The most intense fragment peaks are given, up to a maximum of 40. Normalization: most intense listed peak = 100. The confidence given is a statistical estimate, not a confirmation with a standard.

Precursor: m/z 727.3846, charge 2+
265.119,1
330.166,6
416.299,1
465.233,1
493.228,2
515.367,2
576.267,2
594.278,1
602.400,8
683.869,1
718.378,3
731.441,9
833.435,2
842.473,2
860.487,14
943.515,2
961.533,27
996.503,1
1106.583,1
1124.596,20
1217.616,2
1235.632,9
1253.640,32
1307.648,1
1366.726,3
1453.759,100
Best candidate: SIEYTQ(deam)ESVLRK
Estimated confidence: 0.99
Not ruled out: none
Formula: C63H104N16O23
Matched intensity: 98%
Cleavages seen: 10 of 11
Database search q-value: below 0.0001
Source protein: Uncharacterized protein (D1632_13200, A0A3M7L9A7)
Observed mass: 1452.755 Da
Annotated peaks: 416.299 is y3 +LRK, 515.367 is y4 +V, 602.400 is y5 +S, 731.441 is y6 +E, 860.487 is y7 +Q(deam), 961.533 is y8 +T, 1124.596 is y9 +Y, 1253.640 is y10 +E, 1366.726 is y11 +I, 683.869 is y11^2, 330.166 is b3 +SIE, 493.228 is b4 +Y, 594.278 is b5 +T, 1307.648 is b11, 842.473 is y7-18, 943.515 is y8-18, 1106.583 is y9-18, 1235.632 is y10-18, 576.267 is b5-18, 465.233 is a4, 718.378 is parent-18^2, 1453.759 is parent, 265.119 is int YT

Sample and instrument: Sample organism: Chryseobacterium nematophagum. Conditions of this sample: material: culture supernatant (secreted proteins); genotype: wild type; time: overnight culture; extract: TCA precipitation. Cleavage enzyme: trypsin. MS used: timsTOF HT.